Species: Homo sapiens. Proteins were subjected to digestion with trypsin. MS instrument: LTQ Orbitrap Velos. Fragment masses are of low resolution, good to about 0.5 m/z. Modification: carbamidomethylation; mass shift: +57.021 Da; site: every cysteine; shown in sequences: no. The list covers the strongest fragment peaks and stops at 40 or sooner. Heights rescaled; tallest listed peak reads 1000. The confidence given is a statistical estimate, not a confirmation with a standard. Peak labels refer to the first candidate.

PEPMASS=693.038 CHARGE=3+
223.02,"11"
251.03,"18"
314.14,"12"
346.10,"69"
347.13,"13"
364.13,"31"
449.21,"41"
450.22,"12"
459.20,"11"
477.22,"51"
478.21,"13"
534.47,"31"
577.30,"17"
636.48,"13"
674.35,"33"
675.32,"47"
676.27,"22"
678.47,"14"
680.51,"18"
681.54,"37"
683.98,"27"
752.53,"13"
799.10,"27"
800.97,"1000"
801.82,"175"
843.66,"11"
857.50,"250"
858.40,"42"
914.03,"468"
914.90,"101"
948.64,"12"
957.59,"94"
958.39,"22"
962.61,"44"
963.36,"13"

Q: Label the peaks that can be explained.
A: 800.97 (y12 2+), 534.47 (y12 3+), 857.50 (y13 2+ +L), 914.03 (y14 2+ +L), 957.59 (y15 2+ +S), 364.13 (b3 +YSL), 477.22 (b4 +L), 346.10 (b3-H2O), 449.21 (a4), 478.21 (b4 13C)

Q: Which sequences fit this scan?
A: YSLLPFWYTLLYQAHR[Label:13C(6)]
ID confidence: 0.99

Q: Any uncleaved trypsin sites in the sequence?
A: Missed sites: 0.

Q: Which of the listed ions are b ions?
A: b3 and b4.

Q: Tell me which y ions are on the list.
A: y12, y13, y14 and y15.